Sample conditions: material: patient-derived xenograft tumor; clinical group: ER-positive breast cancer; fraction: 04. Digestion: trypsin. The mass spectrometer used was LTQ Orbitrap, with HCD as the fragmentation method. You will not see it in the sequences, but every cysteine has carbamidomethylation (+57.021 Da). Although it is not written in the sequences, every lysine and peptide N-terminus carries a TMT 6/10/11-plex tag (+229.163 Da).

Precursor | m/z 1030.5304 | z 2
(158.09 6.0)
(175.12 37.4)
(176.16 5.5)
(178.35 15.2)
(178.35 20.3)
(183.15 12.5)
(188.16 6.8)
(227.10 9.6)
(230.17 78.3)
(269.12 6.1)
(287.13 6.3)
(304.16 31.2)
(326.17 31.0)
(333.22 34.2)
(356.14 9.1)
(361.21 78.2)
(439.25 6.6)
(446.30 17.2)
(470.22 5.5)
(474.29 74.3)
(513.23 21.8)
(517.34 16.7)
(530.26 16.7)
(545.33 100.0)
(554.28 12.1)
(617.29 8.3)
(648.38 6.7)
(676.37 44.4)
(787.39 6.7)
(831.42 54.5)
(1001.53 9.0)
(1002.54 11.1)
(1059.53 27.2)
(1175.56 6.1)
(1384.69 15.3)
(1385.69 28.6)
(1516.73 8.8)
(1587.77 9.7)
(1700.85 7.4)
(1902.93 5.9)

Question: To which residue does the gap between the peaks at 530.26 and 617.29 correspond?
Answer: The spacing comes out at 87.03. That corresponds to serine (S), residue mass 87.03.

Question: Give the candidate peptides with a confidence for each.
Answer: MLAMPIDLDTLSPEER, probability 99%

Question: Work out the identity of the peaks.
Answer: 175.12: y1; 304.16: y2; 530.26: y4; 617.29: y5; 831.42: y7; 1059.53: y9; 1384.69: y12; 361.21: b1; 474.29: b2; 545.33: b3; 676.37: b4; 1001.53: b7; 158.09: y1-NH3; 287.13: y2-NH3; 513.23: y4-NH3; 333.22: a1; 446.30: a2; 517.34: a3; 648.38: a4; 227.10: internal-PE; 326.17: internal-PID; 356.14: internal-PEE; 439.25: internal-PIDL; 554.28: internal-PIDLD; 230.17: intact tag; 1002.54: b7 isotope

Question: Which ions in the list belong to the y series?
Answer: y1, y2, y4, y5, y7, y9 and y12.

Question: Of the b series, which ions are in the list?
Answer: b1, b2, b3, b4 and b7.

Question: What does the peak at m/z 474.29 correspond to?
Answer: The peak at m/z 474.29 comes from b2, that is, the first 2 residues (ML), charge 1+.

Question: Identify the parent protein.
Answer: Large ribosomal subunit protein mL55 (MRPL55, Q7Z7F7, Homo sapiens), residues 74 to 89.